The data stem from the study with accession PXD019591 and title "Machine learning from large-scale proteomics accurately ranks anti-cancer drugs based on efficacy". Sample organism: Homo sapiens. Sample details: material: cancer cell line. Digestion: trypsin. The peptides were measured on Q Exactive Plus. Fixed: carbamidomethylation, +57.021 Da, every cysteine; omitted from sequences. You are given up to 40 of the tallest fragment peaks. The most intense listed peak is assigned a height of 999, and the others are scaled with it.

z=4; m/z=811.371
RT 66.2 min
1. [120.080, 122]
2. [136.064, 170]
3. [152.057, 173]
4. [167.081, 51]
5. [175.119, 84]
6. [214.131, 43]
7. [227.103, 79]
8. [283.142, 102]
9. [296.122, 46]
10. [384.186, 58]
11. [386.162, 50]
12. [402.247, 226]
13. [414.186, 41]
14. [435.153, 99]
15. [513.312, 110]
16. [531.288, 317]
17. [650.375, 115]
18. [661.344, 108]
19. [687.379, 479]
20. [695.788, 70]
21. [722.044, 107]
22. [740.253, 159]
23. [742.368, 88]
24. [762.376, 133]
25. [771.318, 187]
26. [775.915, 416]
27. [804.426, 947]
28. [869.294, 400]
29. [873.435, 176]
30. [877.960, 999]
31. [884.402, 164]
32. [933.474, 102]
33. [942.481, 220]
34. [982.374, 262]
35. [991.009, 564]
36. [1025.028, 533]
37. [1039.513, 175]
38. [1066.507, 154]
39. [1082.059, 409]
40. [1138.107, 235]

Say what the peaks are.
y1 +R 175.119; y4 +GLG 402.247; y5 +E 531.288; y7 +GV 687.379; y9 +AD 873.435; y15 2+ 775.915; y16 2+ +G 804.426; y17 2+ +F 877.960; y18 2+ +E 942.481; y19 2+ +P 991.009; b2 +RG 214.131; b6 740.253; b7 +E 869.294; b7 2+ 435.153; b8 +L 982.374; y18-H2O 2+ 933.474; y21-H3PO4 2+ 1082.059; b4-H3PO4 414.186; b7-H3PO4 771.318; b7-H3PO4 2+ 386.162; b8-H3PO4 884.402; b12-H3PO4 2+ 695.788; internal PE 227.103; immonium F 120.080

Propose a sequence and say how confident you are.
* RGS[Phospho]MNNELLS[Phospho]PEFGPVRDPLADGVEGLGR (confidence 99%)

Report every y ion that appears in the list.
y1, y4, y5, y7, y9, y15, y16, y17, y18 and y19.